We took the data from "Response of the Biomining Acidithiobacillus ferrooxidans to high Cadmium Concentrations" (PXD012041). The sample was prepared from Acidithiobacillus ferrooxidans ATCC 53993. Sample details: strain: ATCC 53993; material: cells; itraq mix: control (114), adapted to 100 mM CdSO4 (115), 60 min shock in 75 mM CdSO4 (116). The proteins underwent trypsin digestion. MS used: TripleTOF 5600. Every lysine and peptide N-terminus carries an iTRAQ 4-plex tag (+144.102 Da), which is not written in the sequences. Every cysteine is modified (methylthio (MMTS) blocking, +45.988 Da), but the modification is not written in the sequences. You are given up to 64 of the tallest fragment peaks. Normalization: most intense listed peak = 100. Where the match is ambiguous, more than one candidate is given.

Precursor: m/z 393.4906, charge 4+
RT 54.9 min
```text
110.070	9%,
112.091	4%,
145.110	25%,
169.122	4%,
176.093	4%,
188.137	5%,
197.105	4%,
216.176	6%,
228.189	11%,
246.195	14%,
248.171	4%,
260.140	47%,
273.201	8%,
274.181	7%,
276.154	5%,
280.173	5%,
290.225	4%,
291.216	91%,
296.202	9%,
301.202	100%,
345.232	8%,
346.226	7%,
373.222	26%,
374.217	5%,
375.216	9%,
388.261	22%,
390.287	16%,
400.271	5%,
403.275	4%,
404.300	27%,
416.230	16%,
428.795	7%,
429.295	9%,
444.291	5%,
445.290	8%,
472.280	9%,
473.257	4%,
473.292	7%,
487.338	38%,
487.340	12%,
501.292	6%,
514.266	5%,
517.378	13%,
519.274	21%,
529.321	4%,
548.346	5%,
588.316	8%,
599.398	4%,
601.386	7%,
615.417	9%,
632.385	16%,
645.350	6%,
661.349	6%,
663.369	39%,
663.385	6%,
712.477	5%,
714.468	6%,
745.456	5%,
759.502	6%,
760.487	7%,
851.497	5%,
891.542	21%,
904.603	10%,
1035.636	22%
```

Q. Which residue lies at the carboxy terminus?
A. It is lysine (K).

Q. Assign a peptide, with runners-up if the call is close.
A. DLVDGAPKPVK (near certain, 99%)

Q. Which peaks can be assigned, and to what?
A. 145.110 is whole tag, 260.140 is b1, 291.216 is y1, 373.222 is b2, 390.287 is y2, 428.795 is y5++, 444.291 is a3, 472.280 is b3, 487.338 is y3

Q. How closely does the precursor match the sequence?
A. The expected m/z is 393.4937, making the error -7.8 ppm.